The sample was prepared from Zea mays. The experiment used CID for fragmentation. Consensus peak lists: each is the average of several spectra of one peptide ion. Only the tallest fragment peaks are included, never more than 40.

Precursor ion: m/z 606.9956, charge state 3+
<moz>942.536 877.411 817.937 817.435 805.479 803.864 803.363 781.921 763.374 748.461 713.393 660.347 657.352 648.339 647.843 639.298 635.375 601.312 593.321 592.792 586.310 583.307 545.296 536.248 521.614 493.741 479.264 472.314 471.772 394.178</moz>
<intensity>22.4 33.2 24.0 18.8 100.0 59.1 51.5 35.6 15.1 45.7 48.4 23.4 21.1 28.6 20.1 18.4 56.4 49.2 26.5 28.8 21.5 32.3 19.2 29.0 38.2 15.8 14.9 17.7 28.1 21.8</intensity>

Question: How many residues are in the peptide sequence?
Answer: Residue count: 17.

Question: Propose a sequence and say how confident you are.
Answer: ANAHLQAGNHGLYLALR
Chance of being right: 99%
Competing matches: n/a

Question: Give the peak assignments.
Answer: 394.178 = b4, 471.772 = y8++, 472.314 = y4, 521.614 = y14+++, 536.248 = b11++, 545.296 = y15+++, 583.307 = y16+++, 592.792 = b12++, 601.312 = precursor-NH3+++, 635.375 = y5, 648.339 = y12-NH3++, 713.393 = y13++, 748.461 = y6, 763.374 = b8, 781.921 = y14++, 805.479 = y7, 817.435 = y15++, 817.937 = y15++ isotope, 877.411 = b9, 942.536 = y8